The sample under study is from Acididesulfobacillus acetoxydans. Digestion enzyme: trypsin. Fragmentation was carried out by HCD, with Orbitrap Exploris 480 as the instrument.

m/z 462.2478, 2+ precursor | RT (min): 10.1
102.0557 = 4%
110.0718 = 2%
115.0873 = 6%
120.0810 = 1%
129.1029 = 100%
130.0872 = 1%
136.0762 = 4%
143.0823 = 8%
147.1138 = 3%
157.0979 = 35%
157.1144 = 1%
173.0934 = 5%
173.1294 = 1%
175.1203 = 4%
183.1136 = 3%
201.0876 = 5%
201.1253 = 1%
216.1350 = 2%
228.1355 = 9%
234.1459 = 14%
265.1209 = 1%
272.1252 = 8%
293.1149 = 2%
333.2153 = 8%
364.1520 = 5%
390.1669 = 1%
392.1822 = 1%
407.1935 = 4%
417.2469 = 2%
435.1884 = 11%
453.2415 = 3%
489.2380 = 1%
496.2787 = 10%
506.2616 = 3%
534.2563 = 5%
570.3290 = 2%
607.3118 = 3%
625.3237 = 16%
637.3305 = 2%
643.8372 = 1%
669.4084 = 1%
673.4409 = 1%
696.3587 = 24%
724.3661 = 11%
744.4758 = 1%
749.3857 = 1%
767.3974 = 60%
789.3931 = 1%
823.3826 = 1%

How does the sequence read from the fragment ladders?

Precursor: m/z 462.2478; charge: 2+; neutral mass: 922.481 Da.

y series, C-terminal end first, starting from the mass of water plus a proton (19.018):
y1 147.1138: +128.0960 = K
y2 234.1459: +87.0321 = S
y3 333.2153: +99.0694 = V
y4 496.2787: +163.0634 = Y
y5 625.3237: +129.0450 = E
y6 696.3587: +71.0350 = A
y7 767.3974: +71.0387 = A
Subtracting the last y ion from MH+: 156.09 = possibly R, or G + V

Take a proton (1.007) as the start and read the b series from the N-terminus:
b? 157.0979: +156.0906 = possibly R, or G + V
b? 228.1355: +71.0376 = A

Putting the steps together: <156.0906>AAEYVSK. This is not a full sequence.

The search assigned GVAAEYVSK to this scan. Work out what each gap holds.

Gap 156.0906 -> GV (156.090)
Its calculated mass is 922.476 Da, and the precursor gives 922.481.

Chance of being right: 99%
Fragment annotation:
  147.11 y1
  234.15 y2
  333.22 y3
  496.28 y4
  625.32 y5
  696.36 y6
  767.40 y7
  157.10 b2
  228.14 b3
  130.09 y1-NH3
  216.14 y2-H2O
  607.31 y5-H2O
  749.39 y7-H2O
  129.10 a2
  453.24 p-H2O 2+
  115.09 AA-CO internal
  143.08 AA internal
  173.09 AE-CO internal
  201.09 AE internal
  265.12 EY-CO internal
  272.13 AAE internal
  293.11 EY internal
  364.15 AEY internal
  392.18 EYV internal
  435.19 AAEY internal
  102.06 immonium E
  136.08 immonium Y